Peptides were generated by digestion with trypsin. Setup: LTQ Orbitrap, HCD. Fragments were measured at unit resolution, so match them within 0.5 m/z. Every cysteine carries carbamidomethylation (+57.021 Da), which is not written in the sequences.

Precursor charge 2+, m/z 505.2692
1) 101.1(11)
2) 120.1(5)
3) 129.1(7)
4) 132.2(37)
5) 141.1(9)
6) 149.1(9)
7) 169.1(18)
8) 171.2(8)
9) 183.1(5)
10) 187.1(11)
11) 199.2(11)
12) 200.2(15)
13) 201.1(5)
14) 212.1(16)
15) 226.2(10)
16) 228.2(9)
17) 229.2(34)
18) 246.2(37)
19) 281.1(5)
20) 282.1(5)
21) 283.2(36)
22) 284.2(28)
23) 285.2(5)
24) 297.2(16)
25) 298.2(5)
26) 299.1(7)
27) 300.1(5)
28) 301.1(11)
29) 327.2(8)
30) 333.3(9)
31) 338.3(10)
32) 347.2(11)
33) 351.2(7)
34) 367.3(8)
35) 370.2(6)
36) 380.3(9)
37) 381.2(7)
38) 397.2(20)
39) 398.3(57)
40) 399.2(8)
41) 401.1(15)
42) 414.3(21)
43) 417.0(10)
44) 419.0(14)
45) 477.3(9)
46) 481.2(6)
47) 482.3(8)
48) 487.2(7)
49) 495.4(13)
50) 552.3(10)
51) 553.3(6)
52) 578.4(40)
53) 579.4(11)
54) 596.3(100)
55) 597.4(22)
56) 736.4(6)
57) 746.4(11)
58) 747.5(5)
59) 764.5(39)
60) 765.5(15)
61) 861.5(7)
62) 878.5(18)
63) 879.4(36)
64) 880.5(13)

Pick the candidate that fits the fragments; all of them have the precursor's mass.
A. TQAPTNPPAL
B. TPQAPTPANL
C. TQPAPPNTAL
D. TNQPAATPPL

B, namely TPQAPTPANL. How many b and y ions match? 6 for A, 10 for B, 5 for C and 3 for D.

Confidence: very strong
Peak identities:
mz,ion
132.2,y(1)
246.2,y(2)
414.3,y(4)
199.2,b(2)
327.2,b(3)
398.3,b(4)
495.4,b(5)
596.3,b(6)
764.5,b(8)
878.5,b(9)
228.2,y(2)-18
229.2,y(2)-17
397.2,y(4)-17
380.3,b(4)-18
477.3,b(5)-18
578.4,b(6)-18
746.4,b(8)-18
861.5,b(9)-17
171.2,a(2)
370.2,a(4)
736.4,a(8)
399.2,b(4) iso1
579.4,b(6)-18 iso1
597.4,b(6) iso1
765.5,b(8) iso1